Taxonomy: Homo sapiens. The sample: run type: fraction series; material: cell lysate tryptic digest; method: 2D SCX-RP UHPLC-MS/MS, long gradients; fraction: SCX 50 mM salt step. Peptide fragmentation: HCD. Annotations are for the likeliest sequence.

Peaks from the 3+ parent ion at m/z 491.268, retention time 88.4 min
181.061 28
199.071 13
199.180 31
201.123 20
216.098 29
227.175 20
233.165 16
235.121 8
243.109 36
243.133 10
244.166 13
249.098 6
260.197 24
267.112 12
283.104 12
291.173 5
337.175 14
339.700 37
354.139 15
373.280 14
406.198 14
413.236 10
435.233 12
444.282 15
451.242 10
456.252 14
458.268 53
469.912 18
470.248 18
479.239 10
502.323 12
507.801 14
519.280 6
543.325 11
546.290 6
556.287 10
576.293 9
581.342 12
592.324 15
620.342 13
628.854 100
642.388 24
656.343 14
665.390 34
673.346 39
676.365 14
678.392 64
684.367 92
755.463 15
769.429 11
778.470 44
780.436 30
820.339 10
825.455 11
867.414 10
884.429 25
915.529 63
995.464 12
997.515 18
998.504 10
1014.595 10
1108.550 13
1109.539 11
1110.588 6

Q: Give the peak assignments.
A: 260.197 = y2, 373.280 = y3, 502.323 = y4, 665.390 = y5, 778.470 = y6, 915.529 = y7, 458.268 = y7^2, 1014.595 = y8, 507.801 = y8^2, 543.325 = y9^2, 628.854 = y11^2, 216.098 = b2, 620.342 = y11-NH3^2, 684.367 = y12-NH3^2, 199.071 = b2-NH3, 243.109 = internal-GNA, 406.198 = internal-LYE, 519.280 = internal-LYEL

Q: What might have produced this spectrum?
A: SQGNAVHLYELLK (0.99)

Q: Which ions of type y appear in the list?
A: y2, y3, y4, y5, y6, y7, y8, y9 and y11.